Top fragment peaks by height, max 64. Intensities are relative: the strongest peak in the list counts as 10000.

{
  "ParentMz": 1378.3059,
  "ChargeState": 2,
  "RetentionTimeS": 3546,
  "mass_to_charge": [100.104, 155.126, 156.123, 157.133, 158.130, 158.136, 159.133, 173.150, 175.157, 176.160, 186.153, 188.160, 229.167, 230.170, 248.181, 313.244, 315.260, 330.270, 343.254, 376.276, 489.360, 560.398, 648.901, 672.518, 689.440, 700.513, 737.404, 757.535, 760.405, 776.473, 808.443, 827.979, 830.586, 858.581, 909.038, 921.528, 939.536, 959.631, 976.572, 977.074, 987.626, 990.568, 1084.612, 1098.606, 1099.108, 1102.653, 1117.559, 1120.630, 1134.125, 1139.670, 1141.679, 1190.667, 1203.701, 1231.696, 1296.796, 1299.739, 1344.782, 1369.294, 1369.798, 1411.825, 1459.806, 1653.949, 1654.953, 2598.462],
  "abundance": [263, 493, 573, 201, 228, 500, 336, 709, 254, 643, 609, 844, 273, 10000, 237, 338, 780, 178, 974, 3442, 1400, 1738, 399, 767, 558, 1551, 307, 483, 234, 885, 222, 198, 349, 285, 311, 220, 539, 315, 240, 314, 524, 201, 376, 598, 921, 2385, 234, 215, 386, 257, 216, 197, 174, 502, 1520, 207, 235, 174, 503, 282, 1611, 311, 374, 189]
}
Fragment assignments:
ion	m/z
whole tag	230.170
a1	315.260
b1	343.254
y1	376.276
y2	489.360
y3	560.398
a2	672.518
y4	689.440
b2	700.513
K[TMT6plex]YSE internal	737.404
b3	757.535
y5	776.473
a4	830.586
b4	858.581
b10^2	909.038
y6-18	921.528
y6	939.536
a5	959.631
b5	987.626
b11^2	990.568
b13^2	1098.606
b13^2+i	1099.108
b6	1102.653
b14^2	1134.125
b15^2	1190.667
a7	1203.701
b7	1231.696
y7	1296.796
b8	1344.782
precursor-18^2	1369.294
precursor-17^2	1369.798
y8	1411.825
b9	1459.806
y10	1653.949
y10+i	1654.953
Interpretation: [TMT6plex]-LK[TMT6plex]GTEDELDK[TMT6plex]YSEALK[TMT6plex] (confident, 99%)
PTMs: a TMT 6/10/11-plex tag on the N-terminus, a TMT 6/10/11-plex tag on K2, a TMT 6/10/11-plex tag on K10 and a TMT 6/10/11-plex tag on K16
Elemental formula: C112[13C]16H211N23[15N]4O38
Theoretical neutral mass: 2754.5827 Da
Error: +5.3 ppm
Intensity explained: 78%
Bond coverage: 15 of 15
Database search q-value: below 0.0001
Measured neutral mass: 2754.597 Da
Residues whose order the peaks leave open: none

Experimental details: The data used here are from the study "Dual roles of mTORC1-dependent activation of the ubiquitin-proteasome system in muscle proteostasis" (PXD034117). The specimen is from Mus musculus. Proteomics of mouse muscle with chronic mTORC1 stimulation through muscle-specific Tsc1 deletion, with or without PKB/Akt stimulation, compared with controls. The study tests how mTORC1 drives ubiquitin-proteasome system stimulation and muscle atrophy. Sample details: material: skeletal muscle. Enzymatic digestion was performed using trypsin. The mass spectrometer was Q Exactive HF.